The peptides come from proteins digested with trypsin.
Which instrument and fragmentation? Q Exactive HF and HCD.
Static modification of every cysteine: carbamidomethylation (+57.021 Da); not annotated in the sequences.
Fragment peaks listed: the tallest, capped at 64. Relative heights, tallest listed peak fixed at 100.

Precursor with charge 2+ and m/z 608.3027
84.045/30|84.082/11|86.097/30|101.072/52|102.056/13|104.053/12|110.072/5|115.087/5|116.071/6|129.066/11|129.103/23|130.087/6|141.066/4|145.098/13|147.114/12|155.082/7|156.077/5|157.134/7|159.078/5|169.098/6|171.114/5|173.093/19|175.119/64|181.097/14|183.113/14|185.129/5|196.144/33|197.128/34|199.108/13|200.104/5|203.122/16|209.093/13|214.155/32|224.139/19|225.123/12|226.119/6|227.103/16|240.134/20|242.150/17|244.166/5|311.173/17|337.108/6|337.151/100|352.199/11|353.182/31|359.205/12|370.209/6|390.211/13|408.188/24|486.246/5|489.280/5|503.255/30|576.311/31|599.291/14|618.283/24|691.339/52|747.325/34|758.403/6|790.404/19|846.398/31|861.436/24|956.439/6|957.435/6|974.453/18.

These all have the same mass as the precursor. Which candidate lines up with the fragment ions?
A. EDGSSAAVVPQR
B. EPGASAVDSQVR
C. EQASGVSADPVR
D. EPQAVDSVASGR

Select D (EPQAVDSVASGR). b and y ions matched in the spectrum: 1 for A, 4 for B, 1 for C and 8 for D.

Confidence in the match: very high
Annotation:
m/z 175.119: y1
m/z 390.211: y4
m/z 489.280: y5
m/z 576.311: y6
m/z 691.339: y7
m/z 790.404: y8
m/z 861.436: y9
m/z 227.103: b2
m/z 486.246: y10-H2O²⁺
m/z 209.093: b2-H2O
m/z 337.151: b3-H2O
m/z 408.188: b4-H2O
m/z 102.056: a1
m/z 199.108: a2
m/z 599.291: parent-H2O²⁺
m/z 84.045: imm E-H2O
m/z 101.072: imm Q